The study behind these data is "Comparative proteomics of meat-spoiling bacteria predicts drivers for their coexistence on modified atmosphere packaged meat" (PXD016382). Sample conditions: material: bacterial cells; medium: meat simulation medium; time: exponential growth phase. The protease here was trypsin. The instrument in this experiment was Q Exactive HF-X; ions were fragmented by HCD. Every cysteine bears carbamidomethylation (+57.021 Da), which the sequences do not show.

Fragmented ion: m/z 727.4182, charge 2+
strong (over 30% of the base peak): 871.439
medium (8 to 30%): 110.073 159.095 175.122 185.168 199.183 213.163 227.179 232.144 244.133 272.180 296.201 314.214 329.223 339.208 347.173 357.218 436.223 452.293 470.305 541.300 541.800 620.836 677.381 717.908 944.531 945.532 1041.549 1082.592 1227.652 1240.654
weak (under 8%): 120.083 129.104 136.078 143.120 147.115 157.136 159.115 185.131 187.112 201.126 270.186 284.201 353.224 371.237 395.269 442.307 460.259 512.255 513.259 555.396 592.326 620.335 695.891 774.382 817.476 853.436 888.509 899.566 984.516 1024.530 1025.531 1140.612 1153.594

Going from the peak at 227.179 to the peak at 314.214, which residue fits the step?
The step is 87.035; serine (S) has residue mass 87.032 and matches it.

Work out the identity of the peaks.
m/z 175.122: y_1
m/z 232.144: y_2
m/z 347.173: y_3
m/z 460.259: y_4
m/z 774.382: y_7
m/z 871.439: y_8
m/z 436.223: y_8(2+)
m/z 1041.549: y_10
m/z 1140.612: y_11
m/z 1227.652: y_12
m/z 227.179: b_2
m/z 314.214: b_3
m/z 470.305: b_5
m/z 853.436: y_8-H2O
m/z 1024.530: y_10-NH3
m/z 296.201: b_3-H2O
m/z 395.269: b_4-H2O
m/z 452.293: b_5-H2O
m/z 199.183: a_2
m/z 442.307: a_5
m/z 159.115: internal-SV-CO
m/z 187.112: internal-SV
m/z 201.126: internal-IS
m/z 244.133: internal-SVG
m/z 270.186: internal-VGI
m/z 357.218: internal-ISVG
m/z 1025.531: y_10-NH3 isotope

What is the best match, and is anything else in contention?
LISVGIPGQEIN[+0.9840]GR
Estimated confidence: confident, 99%
Next best: none

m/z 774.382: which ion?
m/z 774.382 is identified as y_7, representing the last 7 residues (GQEINGR), charge 1+.

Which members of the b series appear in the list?
b2, b3 and b5.

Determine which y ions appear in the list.
y1, y2, y3, y4, y7, y8, y10, y11 and y12.

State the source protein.
Putative transcriptional regulator/sugar kinase, ROK familly (BTBSAS_50114, A0A1D2LPF9, Brochothrix thermosphacta), residues 139 to 152.